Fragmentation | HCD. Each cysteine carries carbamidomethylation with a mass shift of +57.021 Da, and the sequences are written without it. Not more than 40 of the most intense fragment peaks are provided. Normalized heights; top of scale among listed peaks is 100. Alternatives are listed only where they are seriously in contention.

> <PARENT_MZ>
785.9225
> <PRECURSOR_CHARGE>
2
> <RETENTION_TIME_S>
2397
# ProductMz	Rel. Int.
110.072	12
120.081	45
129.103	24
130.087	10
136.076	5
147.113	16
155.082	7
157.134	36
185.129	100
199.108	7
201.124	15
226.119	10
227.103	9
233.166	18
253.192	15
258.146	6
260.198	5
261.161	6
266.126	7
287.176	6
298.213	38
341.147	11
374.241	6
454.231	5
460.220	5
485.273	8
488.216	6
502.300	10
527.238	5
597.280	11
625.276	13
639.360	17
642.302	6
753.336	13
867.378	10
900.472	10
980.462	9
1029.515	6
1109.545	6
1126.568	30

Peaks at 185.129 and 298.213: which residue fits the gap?
The step is 113.084; leucine or isoleucine (L/I) has residue mass 113.084 and matches it.

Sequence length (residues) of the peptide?
Length: 13 residues.

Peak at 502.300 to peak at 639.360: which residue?
The gap is 137.060, which matches histidine (H), residue mass 137.059.

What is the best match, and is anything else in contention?
* LALFPENFHQNLK | 0.99

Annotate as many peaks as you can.
110.072 [H immonium] | 120.081 [F immonium] | 129.103 [y1-H2O] | 130.087 [y1-NH3] | 147.113 [y1] | 157.134 [a2] | 185.129 [b2] | 199.108 [internal PE-CO] | 227.103 [internal PE] | 233.166 [internal LF-CO] | 260.198 [y2] | 261.161 [internal LF] | 266.126 [internal HQ] | 298.213 [b3] | 341.147 [internal PEN] | 374.241 [y3] | 485.273 [y4-NH3] | 488.216 [internal FPEN] | 502.300 [y4] | 527.238 [internal NFHQ] | 625.276 [internal PENFH] | 639.360 [y5] | 753.336 [internal PENFHQ] | 900.472 [y7] | 1029.515 [y8] | 1109.545 [y9-NH3] | 1126.568 [y9]